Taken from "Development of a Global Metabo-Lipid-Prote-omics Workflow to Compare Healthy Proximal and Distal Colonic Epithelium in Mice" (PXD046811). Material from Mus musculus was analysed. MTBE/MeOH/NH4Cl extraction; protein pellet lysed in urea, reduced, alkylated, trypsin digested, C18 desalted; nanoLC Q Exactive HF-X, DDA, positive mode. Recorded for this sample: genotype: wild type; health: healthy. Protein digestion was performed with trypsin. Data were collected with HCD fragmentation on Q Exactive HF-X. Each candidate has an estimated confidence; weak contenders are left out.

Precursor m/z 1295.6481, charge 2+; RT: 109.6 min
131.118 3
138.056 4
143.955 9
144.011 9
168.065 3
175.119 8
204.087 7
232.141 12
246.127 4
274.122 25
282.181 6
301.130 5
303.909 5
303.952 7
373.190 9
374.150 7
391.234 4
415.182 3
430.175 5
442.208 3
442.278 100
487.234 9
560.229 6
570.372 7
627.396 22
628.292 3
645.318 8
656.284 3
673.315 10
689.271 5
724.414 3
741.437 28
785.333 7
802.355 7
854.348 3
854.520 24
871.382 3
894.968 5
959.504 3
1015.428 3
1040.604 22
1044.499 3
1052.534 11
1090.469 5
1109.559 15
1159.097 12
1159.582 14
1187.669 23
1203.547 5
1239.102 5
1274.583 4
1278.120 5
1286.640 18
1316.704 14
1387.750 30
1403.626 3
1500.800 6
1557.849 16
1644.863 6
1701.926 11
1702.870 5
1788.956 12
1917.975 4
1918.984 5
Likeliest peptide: IC(cam)VNWESGSGIAEFWLNGKPLGR, probability 0.99
Bonds covered: 19 of 22
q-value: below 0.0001
Protein match: Pentraxin family member (Mptx1, A0A0R4J077)
Measured neutral mass: 2589.282 Da
Order taken from the database: S7-S9, P20-L21
Peak assignments: 442.278 -> y4, 1387.750 -> y12, 741.437 -> y7, 274.122 -> b2, 854.520 -> y8, 1187.669 -> y10, 1040.604 -> y9, 627.396 -> y6, 1286.640 -> p-H2O^2, 1557.849 -> y14, 1109.559 -> y20^2, 1316.704 -> y11, 1788.956 -> y17, 232.141 -> y2, 1159.097 -> y21^2, 1052.534 -> y19^2, 673.315 -> b5, 487.234 -> b4, 373.190 -> b3, 175.119 -> y1, 645.318 -> a5, 785.333 -> b6-NH3, 802.355 -> b6, 570.372 -> y5, 374.150 -> C(cam)VN internal, 560.229 -> C(cam)VNW internal, 1918.984 -> y18 13C, 894.968 -> y17^2, 430.175 -> NWE internal, 1239.102 -> y22^2, 1203.547 -> b11, 1090.469 -> b10, 301.130 -> NW internal, 1274.583 -> b12, 1917.975 -> y18, 246.127 -> a2, 959.504 -> y18^2, 656.284 -> b5-NH3, 1015.428 -> b9-H2O, 724.414 -> y7-NH3, 1403.626 -> b13, 871.382 -> b7-H2O